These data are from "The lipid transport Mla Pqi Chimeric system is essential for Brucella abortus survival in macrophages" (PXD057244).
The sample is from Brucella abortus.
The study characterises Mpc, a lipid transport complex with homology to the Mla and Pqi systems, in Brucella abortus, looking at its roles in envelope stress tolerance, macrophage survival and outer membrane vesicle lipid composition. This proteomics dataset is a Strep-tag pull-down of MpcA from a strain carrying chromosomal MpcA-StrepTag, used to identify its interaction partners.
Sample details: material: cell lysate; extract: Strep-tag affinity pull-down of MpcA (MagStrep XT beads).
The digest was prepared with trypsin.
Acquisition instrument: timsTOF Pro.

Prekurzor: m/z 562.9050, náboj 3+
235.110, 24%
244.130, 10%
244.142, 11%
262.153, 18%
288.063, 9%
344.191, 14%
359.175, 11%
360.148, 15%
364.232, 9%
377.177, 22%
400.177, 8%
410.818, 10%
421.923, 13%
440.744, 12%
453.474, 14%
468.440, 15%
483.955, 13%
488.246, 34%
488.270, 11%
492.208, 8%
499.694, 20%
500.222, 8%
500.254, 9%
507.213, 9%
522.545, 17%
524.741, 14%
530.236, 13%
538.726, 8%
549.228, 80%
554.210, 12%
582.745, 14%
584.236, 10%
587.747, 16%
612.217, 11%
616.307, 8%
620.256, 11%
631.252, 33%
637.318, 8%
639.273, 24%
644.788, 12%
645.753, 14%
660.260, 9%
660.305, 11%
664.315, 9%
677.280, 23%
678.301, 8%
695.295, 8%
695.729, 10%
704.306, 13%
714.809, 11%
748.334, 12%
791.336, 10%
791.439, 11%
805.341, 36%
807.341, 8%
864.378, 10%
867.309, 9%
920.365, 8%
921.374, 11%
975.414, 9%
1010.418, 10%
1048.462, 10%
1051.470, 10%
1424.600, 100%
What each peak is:
  1424.60 y13
  549.23 y5
  805.34 y8
  639.27 y12 2+
  235.11 a2
  677.28 y6
  377.18 y3
  262.15 y2
  360.15 y3-NH3
  524.74 y10 2+
  704.31 y13-NH3 2+
  748.33 y7
  244.14 y2-H2O
  921.37 b8-H2O
  1010.42 b9
  1048.46 y10
  244.13 DK internal
  660.26 y6-NH3
  492.21 y4
  920.37 y9
Suggested sequence: DFFNDKDGAQGDDSR [0.99]
PTMs: none | Formula: C69H99N21O29 | Calculated mass: 1685.6918 Da | Intensity explained: 46% | Bonds covered: 11 of 14 | Protein: Probable periplasmic serine endoprotease DegP-like (BruAb1_1389, Q57CB4) | Neutral mass: 1685.693 Da | Residues the ladder does not order: D1-F2, N4-D5, S14-R15